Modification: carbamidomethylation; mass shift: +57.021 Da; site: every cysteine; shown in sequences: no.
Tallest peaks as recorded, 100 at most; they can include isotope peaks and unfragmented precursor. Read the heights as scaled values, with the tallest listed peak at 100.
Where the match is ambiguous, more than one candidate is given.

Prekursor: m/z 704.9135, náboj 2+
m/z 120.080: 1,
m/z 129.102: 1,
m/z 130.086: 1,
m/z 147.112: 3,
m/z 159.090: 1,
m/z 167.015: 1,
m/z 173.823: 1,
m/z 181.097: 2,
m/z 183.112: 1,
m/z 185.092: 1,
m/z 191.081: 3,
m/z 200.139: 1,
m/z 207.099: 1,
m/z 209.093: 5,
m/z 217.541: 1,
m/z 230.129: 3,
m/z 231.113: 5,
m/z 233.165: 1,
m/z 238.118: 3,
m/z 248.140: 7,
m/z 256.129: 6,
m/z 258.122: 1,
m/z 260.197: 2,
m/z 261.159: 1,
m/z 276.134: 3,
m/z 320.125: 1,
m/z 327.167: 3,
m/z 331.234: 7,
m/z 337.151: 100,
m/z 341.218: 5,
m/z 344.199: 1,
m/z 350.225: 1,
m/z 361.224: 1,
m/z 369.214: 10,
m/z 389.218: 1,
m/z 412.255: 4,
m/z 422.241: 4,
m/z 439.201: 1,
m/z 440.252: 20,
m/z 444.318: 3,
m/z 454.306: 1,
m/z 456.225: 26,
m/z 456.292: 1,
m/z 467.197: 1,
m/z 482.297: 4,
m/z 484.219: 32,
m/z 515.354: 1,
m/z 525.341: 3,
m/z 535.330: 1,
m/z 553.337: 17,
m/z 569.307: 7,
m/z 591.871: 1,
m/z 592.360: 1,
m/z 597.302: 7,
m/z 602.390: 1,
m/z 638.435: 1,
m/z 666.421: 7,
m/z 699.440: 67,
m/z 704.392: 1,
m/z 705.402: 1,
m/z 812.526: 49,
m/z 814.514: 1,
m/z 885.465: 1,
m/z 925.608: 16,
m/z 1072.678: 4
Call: [-18.0106]-EPQFIIPSAIAIK
Probability: 75%
Not ruled out: another sequence or form (25%)
Neutral mass: 1407.812 Da
Assignments: 120.080 Imm-F, 129.102 y1-18, 130.086 y1-17, 147.112 y1, 181.097 a2, 185.092 internal-PS, 191.081 b2-18, 209.093 b2, 233.165 internal-FI-28, 238.118 internal-PSA-18, 248.140 internal-QF-28, 256.129 internal-PSA, 260.197 y2, 261.159 internal-FI, 276.134 internal-QF, 320.125 b3-17, 331.234 y3, 337.151 b3, 341.218 y7-18^2, 350.225 y7^2, 369.214 internal-IPSA, 389.218 internal-QFI, 440.252 internal-PSAIA, 444.318 y4, 454.306 y9-18^2, 456.225 a4, 467.197 b4-17, 484.219 b4, 515.354 y5, 553.337 internal-PSAIAI, 569.307 a5, 591.871 y11-18^2, 592.360 y11-17^2, 597.302 b5, 602.390 y6, 699.440 y7, 812.526 y8, 925.608 y9, 1072.678 y10

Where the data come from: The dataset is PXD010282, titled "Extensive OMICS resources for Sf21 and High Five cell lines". Species in the dataset: Spodoptera frugiperda and Trichoplusia ni. Proteins were cut into peptides with trypsin. Peaks come from MaxQuant's processed lists, in which most multiply charged fragments are given as 1+.